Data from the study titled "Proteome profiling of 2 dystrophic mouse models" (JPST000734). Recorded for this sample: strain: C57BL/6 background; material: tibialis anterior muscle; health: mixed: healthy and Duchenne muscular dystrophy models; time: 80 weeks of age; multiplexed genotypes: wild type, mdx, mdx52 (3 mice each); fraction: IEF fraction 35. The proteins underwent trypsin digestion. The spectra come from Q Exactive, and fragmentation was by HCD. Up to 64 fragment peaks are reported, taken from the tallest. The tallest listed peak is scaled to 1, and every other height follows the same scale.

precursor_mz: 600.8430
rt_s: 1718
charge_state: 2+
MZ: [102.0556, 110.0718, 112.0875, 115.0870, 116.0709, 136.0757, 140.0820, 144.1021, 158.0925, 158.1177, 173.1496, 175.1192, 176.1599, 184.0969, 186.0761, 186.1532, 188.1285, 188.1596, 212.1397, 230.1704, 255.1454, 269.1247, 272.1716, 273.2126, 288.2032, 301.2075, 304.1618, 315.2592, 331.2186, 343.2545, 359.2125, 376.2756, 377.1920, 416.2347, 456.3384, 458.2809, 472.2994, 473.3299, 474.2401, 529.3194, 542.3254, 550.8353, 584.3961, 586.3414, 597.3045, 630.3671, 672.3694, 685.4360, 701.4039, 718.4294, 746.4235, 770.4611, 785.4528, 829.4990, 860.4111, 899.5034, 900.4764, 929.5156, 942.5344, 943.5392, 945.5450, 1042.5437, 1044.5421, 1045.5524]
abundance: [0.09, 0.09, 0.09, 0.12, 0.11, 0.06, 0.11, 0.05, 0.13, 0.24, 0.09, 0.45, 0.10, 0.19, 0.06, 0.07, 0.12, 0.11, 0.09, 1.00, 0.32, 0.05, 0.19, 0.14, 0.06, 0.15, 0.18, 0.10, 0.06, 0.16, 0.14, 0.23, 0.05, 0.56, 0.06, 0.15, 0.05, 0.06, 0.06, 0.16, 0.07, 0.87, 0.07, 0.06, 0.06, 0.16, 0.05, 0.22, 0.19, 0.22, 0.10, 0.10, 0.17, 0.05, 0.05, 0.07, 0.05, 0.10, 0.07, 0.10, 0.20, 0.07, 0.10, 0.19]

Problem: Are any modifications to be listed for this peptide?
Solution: Modified: yes (a TMT 6/10/11-plex tag on the N-terminus and succinylation on K6).

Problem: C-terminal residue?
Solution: Arginine (R).

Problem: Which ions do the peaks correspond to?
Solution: y1 +R 175.1192 | y2 +P 272.1716 | y5 +TAK[+100.0160] 672.3694 | y6 +I 785.4528 | y7 +D 900.4764 | b1 +[+229.1629]-A 301.2075 | b2 +D 416.2347 | b3 +I 529.3194 | b4 +T 630.3671 | b5 +A 701.4039 | b6 +K[+100.0160] 929.5156 | y1-NH3 158.0925 | y2-NH3 255.1454 | a1 273.2126 | R-NH3 immonium 112.0875 | cleaved tag 230.1704

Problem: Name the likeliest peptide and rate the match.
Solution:
  [+229.1629]-ADITAK[+100.0160]PR (90%)

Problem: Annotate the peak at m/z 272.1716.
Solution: The signal at m/z 272.1716 corresponds to y2, namely the last 2 residues (PR), charge 1+.

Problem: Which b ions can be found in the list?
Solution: b1, b2, b3, b4, b5 and b6.